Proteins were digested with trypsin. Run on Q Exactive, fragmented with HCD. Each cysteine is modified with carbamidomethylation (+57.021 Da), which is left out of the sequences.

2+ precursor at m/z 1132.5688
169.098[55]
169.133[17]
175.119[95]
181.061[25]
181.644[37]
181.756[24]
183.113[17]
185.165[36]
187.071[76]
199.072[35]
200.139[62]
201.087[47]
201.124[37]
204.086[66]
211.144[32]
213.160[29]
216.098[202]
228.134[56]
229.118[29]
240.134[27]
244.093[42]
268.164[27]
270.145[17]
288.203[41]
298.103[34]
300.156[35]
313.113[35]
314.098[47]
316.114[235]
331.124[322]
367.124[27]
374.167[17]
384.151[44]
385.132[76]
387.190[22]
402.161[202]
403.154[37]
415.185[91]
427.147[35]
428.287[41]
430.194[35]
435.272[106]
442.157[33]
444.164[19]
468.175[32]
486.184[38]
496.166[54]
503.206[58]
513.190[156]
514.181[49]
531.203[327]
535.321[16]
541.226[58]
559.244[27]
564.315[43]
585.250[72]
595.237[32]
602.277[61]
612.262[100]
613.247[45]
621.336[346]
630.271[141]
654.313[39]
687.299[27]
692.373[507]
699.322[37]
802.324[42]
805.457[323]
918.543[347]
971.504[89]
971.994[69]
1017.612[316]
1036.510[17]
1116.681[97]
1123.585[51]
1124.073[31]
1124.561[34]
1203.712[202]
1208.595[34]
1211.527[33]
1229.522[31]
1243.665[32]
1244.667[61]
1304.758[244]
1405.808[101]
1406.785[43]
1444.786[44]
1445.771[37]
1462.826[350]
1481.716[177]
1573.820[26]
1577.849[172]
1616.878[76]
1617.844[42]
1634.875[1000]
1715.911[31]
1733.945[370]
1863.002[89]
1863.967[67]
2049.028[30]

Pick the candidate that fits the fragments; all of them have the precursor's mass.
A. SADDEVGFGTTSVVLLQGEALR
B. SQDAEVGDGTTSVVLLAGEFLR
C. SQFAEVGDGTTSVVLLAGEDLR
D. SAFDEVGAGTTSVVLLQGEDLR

The peptide is SQDAEVGDGTTSVVLLAGEFLR (B). The b and y ions that match come to 2 for A, 25 for B, 4 for C and 2 for D.

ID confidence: 99%
Fragment annotation: 175.12 y1; 288.20 y2; 435.27 y3; 564.32 y4; 621.34 y5; 692.37 y6; 805.46 y7; 918.54 y8; 1017.61 y9; 1116.68 y10; 1203.71 y11; 1304.76 y12; 1405.81 y13; 1462.83 y14; 1577.85 y15; 1634.88 y16; 1733.95 y17; 1863.00 y18; 216.10 b2; 331.12 b3; 402.16 b4; 531.20 b5; 630.27 b6; 687.30 b7; 802.32 b8; 1616.88 y16-H2O; 1617.84 y16-NH3; 199.07 b2-NH3; 313.11 b3-H2O; 314.10 b3-NH3; 384.15 b4-H2O; 385.13 b4-NH3; 513.19 b5-H2O; 514.18 b5-NH3; 612.26 b6-H2O; 613.25 b6-NH3; 1229.52 b13-H2O; 374.17 a4; 503.21 a5; 602.28 a6; 1124.07 parent-NH3++; 185.17 internal VL-CO; 187.07 internal DA; 201.09 internal AE; 201.12 internal EV-CO; 213.16 internal VL; 229.12 internal EV; 244.09 internal QD; 298.10 internal DAE-H2O; 300.16 internal AEV; 316.11 internal DAE; 415.19 internal DAEV